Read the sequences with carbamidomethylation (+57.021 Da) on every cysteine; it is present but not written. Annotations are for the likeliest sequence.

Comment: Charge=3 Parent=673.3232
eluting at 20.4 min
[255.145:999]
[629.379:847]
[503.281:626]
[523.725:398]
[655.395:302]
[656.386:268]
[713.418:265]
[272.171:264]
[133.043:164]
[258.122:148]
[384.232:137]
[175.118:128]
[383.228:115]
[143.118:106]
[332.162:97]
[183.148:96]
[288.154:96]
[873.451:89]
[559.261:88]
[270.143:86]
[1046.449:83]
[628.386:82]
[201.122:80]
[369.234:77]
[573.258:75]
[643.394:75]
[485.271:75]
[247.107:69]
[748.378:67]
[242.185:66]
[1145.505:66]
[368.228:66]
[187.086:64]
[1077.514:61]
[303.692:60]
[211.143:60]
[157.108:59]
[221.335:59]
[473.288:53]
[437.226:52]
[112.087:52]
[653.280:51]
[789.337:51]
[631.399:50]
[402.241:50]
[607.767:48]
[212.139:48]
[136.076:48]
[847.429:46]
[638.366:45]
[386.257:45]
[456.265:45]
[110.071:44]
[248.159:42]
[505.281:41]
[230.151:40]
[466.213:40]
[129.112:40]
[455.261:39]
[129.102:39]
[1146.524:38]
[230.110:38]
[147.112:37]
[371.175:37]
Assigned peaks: 503.281 y5 | 523.725 b9²⁺ | 713.418 y7 | 133.043 Imm-C(cam) | 258.122 b2 | 873.451 y8 | 1046.449 b9 | 573.258 b10²⁺ | 485.271 y5-H2O | 1145.505 b10 | 437.226 y8²⁺ | 653.280 b11²⁺ | 110.071 Imm-H | 248.159 y2 | 230.151 y2-H2O | 466.213 b8²⁺ | 129.102 y1-H2O | 147.112 y1 | 371.175 int. CPI
Peptide matches:
1. AWVHHQGDDVCPIPGTTK - 90%
Mods: only the fixed ones
Elemental formula: C88H132N26O27S
Theoretical neutral mass: 2016.9476 Da
Share of listed intensity explained: 31%
Backbone bonds with an ion: 8 of 17
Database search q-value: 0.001
Peptide ends: one end was not made by the enzyme
Residues the ladder does not order: A1-W2, V3-D8, P12-I13, P14-T16

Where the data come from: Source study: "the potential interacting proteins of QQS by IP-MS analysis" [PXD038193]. This sample is of Arabidopsis thaliana origin. Anthers at flower stages 12-15 were collected; proteins were immunoprecipitated via the FLAG or GFP tag and analysed by LC-MS/MS on an LTQ instrument. Sample details: material: anthers; time: flower stage 12-15; genotype: QQS overexpression (35S:QQS-Flag); extract: anti-FLAG immunoprecipitation. Protein cleavage by trypsin. The fragmentation method was HCD, and the measurements were made on LTQ.